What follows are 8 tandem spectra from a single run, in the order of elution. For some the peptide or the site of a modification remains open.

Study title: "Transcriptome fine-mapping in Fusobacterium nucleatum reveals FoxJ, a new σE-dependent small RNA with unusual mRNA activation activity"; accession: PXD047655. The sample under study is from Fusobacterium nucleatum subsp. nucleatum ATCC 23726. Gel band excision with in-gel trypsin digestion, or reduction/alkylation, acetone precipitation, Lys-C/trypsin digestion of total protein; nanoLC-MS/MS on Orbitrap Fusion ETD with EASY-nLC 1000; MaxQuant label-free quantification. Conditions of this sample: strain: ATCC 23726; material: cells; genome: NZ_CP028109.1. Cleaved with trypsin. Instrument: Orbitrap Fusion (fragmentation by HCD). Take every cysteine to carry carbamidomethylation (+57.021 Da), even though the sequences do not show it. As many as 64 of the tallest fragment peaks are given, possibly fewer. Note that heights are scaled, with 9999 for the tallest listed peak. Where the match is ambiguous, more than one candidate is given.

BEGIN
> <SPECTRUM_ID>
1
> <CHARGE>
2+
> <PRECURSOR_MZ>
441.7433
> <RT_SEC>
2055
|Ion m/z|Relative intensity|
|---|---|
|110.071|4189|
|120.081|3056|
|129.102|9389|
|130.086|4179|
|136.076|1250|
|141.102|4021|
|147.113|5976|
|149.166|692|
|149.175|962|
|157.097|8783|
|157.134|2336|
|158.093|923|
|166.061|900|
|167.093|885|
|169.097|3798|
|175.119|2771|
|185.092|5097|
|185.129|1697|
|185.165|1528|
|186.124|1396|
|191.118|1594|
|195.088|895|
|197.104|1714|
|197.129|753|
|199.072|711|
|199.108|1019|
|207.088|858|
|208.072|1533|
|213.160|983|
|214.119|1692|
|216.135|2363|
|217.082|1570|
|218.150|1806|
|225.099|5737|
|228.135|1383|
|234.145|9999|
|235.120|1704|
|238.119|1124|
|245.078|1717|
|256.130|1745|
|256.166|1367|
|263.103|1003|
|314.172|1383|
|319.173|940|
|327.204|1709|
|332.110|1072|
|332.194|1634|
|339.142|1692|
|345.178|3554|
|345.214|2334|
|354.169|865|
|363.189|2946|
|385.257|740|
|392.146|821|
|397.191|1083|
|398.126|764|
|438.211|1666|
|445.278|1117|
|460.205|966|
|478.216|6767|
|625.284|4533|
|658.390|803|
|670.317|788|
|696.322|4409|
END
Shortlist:
- SHNVLNAK, probability 99%
Modifications: none; Explained intensity: 28%; Bond coverage: 6 of 7; Organism: Fusobacterium nucleatum; Peptide ends: one end was not made by the enzyme
Explained peaks: 110.071 (H immonium), 129.102 (y1-H2O), 130.086 (y1-NH3), 147.113 (y1), 197.104 (a2), 207.088 (b2-H2O), 218.150 (y2), 225.099 (b2), 327.204 (internal-NVL), 332.194 (y3), 339.142 (b3), 438.211 (b4), 445.278 (y4), 658.390 (y6)

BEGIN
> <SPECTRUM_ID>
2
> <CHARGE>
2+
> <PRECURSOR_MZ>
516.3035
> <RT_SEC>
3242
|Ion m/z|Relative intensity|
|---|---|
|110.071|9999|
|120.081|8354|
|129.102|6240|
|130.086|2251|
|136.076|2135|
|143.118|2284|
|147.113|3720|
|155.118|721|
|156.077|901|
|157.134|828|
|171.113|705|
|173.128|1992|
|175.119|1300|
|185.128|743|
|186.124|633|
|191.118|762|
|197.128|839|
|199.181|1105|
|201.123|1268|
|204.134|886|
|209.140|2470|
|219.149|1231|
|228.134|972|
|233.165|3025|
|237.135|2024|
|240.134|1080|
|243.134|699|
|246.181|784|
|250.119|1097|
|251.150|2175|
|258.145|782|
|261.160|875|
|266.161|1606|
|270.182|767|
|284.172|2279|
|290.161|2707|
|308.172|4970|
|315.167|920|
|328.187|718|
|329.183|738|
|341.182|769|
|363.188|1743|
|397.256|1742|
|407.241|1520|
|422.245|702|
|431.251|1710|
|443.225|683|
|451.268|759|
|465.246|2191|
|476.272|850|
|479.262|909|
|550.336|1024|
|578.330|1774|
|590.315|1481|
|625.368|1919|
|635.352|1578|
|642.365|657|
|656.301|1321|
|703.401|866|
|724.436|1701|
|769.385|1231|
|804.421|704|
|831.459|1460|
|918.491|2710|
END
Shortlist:
- GIHVIDLHK, probability 99%
Modifications: none; Explained intensity: 46%; Bond coverage: 6 of 8; Organism: Fusobacterium nucleatum; Peptide ends: one end was not made by the enzyme
Explained peaks: 110.071 (H immonium), 129.102 (y1-H2O), 130.086 (y1-NH3), 143.118 (a2), 147.113 (y1), 171.113 (b2), 266.161 (y2-H2O), 284.172 (y2), 290.161 (b3-H2O), 308.172 (b3), 328.187 (internal-VID), 397.256 (y3), 407.241 (b4), 422.245 (y7-H2O++), 431.251 (y7++), 465.246 (internal-HVID), 479.262 (internal-IDLH), 625.368 (y5), 635.352 (b6), 724.436 (y6)

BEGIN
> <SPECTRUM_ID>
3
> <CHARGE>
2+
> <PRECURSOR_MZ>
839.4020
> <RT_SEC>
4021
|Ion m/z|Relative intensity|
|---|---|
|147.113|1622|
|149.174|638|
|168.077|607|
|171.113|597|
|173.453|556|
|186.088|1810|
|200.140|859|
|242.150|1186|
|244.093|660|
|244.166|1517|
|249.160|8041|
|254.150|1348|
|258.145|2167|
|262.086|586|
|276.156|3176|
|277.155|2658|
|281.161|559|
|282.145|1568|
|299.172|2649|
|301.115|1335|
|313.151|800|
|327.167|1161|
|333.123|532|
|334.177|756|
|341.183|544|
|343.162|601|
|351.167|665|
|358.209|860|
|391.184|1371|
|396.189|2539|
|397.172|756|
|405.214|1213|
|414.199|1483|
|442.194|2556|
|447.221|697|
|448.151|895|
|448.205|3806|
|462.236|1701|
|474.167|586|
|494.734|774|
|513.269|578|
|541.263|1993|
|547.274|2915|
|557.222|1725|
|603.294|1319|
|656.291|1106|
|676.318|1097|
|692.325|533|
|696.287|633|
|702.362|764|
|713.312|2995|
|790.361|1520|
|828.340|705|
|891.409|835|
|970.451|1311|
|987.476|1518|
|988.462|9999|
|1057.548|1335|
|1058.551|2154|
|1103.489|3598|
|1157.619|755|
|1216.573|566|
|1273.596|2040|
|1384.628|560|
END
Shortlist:
- YLQGIDPTNEVGN[Deamidated]EK, probability 99%
Modifications: deamidation on N13; Explained intensity: 65%; Bond coverage: 13 of 14; Organism: Fusobacterium nucleatum
Explained peaks: 147.113 (y1), 171.113 (internal-GI), 186.088 (internal-QG), 242.150 (internal-LQ), 244.093 (internal-NE), 249.160 (a2), 258.145 (y2-H2O), 276.156 (y2), 277.155 (b2), 299.172 (internal-LQG), 313.151 (internal-PTN), 343.162 (internal-NEV), 391.184 (y3), 405.214 (b3), 414.199 (internal-QGID), 442.194 (internal-PTNE), 448.205 (y4), 462.236 (b4), 494.734 (y9++), 541.263 (internal-PTNEV), 547.274 (y5), 676.318 (y6), 692.325 (y13-H2O++), 790.361 (y7), 891.409 (y8), 970.451 (y9-H2O), 988.462 (y9), 1103.489 (y10), 1216.573 (y11), 1273.596 (y12)

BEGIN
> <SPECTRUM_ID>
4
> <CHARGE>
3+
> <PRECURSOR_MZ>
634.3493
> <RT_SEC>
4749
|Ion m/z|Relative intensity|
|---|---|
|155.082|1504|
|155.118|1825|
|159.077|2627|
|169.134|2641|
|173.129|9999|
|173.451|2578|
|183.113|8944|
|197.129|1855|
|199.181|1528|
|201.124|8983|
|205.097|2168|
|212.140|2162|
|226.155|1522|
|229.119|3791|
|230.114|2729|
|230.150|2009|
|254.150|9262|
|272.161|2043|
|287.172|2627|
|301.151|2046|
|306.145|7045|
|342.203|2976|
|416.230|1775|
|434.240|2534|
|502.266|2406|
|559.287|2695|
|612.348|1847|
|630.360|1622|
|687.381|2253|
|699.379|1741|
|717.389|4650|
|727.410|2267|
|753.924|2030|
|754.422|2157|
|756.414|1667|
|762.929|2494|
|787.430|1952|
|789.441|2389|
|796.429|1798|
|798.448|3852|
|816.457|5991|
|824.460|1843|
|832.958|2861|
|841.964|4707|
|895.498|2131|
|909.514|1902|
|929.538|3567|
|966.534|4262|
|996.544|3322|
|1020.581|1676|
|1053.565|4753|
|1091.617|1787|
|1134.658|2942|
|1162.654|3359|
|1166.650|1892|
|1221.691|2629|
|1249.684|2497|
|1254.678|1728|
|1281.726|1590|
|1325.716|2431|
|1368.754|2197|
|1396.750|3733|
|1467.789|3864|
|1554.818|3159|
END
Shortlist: none found

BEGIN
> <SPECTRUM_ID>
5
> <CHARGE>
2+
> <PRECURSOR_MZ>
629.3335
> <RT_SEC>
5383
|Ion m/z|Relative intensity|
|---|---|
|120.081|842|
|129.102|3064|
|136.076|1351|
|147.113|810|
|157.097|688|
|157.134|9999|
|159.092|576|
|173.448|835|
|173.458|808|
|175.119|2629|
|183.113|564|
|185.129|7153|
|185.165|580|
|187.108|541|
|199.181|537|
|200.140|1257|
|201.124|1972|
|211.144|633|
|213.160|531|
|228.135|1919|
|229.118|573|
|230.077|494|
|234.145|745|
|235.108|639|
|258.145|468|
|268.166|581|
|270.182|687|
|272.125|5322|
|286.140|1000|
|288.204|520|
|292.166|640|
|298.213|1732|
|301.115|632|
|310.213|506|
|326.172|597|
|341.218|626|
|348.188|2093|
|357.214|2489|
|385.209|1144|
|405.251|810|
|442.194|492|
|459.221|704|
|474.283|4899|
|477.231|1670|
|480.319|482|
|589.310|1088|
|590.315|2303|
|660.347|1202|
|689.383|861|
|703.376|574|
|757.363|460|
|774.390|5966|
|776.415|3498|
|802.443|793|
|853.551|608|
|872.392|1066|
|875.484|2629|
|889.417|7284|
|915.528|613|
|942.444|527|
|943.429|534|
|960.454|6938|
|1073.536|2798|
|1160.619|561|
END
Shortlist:
- AILAN[Deamidated]NADWLR, probability 99%
Modifications: deamidation on N5; Explained intensity: 52%; Bond coverage: 9 of 10; Organism: Fusobacterium nucleatum
Explained peaks: 157.134 (a2), 159.092 (W immonium), 175.119 (y1), 185.129 (b2), 230.077 (internal-N[Deamidated]N), 288.204 (y2), 298.213 (b3), 301.115 (internal-AN[Deamidated]N), 474.283 (y3), 589.310 (y4), 660.347 (y5), 757.363 (y6-NH3), 774.390 (y6), 872.392 (y7-NH3), 889.417 (y7), 942.444 (y8-H2O), 943.429 (y8-NH3), 960.454 (y8), 1073.536 (y9)

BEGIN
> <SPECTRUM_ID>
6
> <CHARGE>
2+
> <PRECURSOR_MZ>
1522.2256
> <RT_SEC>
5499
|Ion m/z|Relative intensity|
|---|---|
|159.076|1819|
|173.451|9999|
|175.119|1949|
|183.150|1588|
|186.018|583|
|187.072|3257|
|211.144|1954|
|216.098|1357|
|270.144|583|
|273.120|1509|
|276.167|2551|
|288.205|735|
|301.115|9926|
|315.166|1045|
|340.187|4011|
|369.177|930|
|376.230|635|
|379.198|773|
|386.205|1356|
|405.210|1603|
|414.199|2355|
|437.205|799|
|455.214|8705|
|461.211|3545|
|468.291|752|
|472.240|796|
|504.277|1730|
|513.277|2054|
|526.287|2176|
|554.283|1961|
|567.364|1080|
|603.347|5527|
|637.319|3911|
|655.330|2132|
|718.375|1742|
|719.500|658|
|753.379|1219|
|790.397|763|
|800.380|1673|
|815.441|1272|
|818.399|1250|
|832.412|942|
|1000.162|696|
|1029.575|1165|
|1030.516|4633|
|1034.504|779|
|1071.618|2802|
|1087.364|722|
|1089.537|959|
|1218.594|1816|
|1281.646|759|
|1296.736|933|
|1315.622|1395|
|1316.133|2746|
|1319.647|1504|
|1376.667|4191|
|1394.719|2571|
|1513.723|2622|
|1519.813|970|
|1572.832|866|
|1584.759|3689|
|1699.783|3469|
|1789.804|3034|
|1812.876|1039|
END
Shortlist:
- DANIPLEDVTYIN[Deamidated]AHGTSTPTNDVVETR, probability 99%
Modifications: deamidation on N13; Explained intensity: 59%; Bond coverage: 19 of 27; Organism: Fusobacterium nucleatum
Explained peaks: 159.076 (a2), 175.119 (y1), 183.150 (internal-IP-CO), 187.072 (b2), 211.144 (internal-IP), 216.098 (internal-TN), 273.120 (a3), 276.167 (y2), 301.115 (b3), 340.187 (internal-PLE), 386.205 (a4), 405.210 (y3), 414.199 (b4), 455.214 (internal-PLED), 504.277 (y4), 554.283 (internal-PLEDV), 603.347 (y5), 655.330 (internal-PLEDVT), 718.375 (y6), 753.379 (b7), 832.412 (y7), 1030.516 (y9), 1218.594 (y11), 1319.647 (y12), 1376.667 (y13), 1513.723 (y14), 1584.759 (y15), 1699.783 (y16), 1812.876 (y17)

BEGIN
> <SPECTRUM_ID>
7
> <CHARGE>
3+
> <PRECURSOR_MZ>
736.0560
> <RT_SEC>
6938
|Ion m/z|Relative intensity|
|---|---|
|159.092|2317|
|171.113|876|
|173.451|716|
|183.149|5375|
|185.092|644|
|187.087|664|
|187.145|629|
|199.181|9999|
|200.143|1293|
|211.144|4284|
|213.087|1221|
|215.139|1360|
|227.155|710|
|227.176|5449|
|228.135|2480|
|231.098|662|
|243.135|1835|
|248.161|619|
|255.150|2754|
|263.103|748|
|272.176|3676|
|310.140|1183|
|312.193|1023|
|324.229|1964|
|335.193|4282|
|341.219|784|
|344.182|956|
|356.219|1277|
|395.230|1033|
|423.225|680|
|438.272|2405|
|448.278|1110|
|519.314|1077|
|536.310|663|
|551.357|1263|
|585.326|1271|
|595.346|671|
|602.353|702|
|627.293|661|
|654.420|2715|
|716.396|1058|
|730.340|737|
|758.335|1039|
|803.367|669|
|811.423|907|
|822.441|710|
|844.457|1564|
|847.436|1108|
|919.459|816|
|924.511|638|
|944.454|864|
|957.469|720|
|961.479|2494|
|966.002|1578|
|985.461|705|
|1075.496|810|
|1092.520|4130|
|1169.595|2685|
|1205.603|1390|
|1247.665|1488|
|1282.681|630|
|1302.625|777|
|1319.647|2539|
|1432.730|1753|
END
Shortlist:
- LNDIGKGEAQLFVQAVDEMK with an M+1 precursor, probability 30%
- something else, probability 70%
Explained peaks: 200.143 (a2), 228.135 (b2), 803.367 (y7-NH3), 919.459 (y8)

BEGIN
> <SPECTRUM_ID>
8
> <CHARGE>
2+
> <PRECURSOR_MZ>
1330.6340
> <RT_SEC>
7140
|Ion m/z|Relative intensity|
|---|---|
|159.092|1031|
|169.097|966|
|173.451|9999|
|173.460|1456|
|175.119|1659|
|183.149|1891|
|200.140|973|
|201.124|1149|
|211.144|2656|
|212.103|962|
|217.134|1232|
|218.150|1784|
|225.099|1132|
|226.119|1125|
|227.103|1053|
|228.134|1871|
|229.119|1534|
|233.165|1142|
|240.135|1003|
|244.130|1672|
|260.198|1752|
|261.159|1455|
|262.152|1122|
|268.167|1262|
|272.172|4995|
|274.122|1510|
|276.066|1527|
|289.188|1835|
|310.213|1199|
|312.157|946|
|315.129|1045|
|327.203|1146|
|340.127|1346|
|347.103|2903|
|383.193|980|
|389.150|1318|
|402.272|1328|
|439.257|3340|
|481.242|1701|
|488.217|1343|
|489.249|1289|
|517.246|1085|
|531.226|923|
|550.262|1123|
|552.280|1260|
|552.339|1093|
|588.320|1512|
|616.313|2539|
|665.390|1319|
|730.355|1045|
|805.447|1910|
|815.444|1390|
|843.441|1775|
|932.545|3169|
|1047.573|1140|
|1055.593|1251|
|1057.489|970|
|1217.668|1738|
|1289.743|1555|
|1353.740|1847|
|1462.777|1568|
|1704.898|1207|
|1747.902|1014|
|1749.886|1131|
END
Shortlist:
- KDCLVNIGGFLCM[Oxidation]NDEDLFLAAK with an M+1 precursor, probability 90%
Modifications: oxidation on M13; Explained intensity: 20%; Bond coverage: 8 of 22; Organism: Fusobacterium nucleatum
Explained peaks: 200.140 (y2-H2O), 201.124 (y2-NH3), 218.150 (y2), 226.119 (b2-H2O), 227.103 (b2-NH3), 244.130 (b2), 289.188 (y3), 402.272 (y4), 489.249 (a4), 517.246 (b4), 588.320 (a5), 616.313 (b5), 730.355 (b6), 815.444 (a7), 843.441 (b7)